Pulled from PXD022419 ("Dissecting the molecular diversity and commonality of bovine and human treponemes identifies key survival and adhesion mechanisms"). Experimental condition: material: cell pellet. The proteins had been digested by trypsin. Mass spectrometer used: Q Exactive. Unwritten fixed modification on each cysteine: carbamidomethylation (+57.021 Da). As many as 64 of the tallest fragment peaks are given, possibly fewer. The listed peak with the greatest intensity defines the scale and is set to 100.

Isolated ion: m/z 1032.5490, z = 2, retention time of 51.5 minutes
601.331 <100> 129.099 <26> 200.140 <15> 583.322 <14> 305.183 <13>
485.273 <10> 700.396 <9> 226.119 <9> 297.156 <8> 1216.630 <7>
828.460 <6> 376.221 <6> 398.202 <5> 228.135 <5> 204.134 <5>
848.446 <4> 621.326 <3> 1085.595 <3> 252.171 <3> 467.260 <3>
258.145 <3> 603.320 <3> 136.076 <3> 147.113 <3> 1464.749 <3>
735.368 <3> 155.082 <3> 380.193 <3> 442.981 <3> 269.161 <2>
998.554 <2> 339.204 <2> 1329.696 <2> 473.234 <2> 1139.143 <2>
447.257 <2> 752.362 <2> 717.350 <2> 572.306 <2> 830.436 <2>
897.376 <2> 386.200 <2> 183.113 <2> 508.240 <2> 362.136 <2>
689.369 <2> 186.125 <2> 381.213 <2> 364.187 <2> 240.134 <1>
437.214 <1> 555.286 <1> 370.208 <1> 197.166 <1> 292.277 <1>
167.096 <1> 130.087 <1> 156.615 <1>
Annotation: 147.113 = y_1, 204.134 = y_2, 305.183 = y_3, 376.221 = y_4, 447.257 = y_5, 601.331 = y_7, 700.396 = y_8, 828.460 = y_10, 998.554 = y_12, 1085.595 = y_13, 1216.630 = y_14, 228.135 = b_2, 485.273 = b_4, 572.306 = b_5, 735.368 = b_6, 848.446 = b_7, 130.087 = y_1-NH3, 186.125 = y_2-H2O, 583.322 = y_7-H2O, 339.204 = b_3-NH3, 467.260 = b_4-H2O, 717.350 = b_6-H2O, 830.436 = b_7-H2O, 200.140 = a_2, 155.082 = internal-PG, 226.119 = internal-PGA, 240.134 = internal-KE-H2O, 258.145 = internal-KE, 297.156 = internal-PGAA, 364.187 = internal-SYI, 398.202 = internal-PGAAT, 508.240 = internal-KESY, 136.076 = immonium Y
Potential peptides: {"NLKESYIMSGIGAVPGAATGK": "secure, 99%"}
PTMs: none; Elemental formula: C90H150N24O29S; Precursor error: +5.5 ppm; Intensity explained: 78%; Bonds covered: 15 of 20; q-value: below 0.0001; Source protein: Pyruvate, phosphate dikinase (ppdK, A0A0B7GVS2); Position in protein: 402-422; Observed mass: 2063.083 Da; Order not shown by the fragments: N1-L2, K3-E4, G10-I11, G12-A13, P15-G16